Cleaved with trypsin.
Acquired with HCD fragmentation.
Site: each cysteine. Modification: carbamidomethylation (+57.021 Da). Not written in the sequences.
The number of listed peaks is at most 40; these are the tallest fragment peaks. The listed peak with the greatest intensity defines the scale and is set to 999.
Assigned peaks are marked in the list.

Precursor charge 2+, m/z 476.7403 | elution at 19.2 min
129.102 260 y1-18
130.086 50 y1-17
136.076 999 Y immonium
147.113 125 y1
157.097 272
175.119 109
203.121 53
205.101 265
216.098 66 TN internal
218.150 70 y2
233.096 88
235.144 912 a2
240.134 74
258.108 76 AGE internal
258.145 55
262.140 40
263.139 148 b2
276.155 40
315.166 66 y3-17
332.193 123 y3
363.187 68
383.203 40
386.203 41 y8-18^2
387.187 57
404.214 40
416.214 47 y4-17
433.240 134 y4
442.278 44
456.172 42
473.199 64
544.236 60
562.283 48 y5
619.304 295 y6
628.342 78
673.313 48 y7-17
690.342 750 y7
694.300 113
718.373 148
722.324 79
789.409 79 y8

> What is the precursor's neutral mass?
It comes to 951.466 Da, via (m/z − 1.00728) × 2.

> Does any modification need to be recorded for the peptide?
The answer is no.

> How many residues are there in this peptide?
9 residues long.

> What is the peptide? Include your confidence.
YVAGETNAK [confident]

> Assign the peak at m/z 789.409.
The ion y8 gives the peak at m/z 789.409; it corresponds to the last 8 residues (VAGETNAK), charge 1+.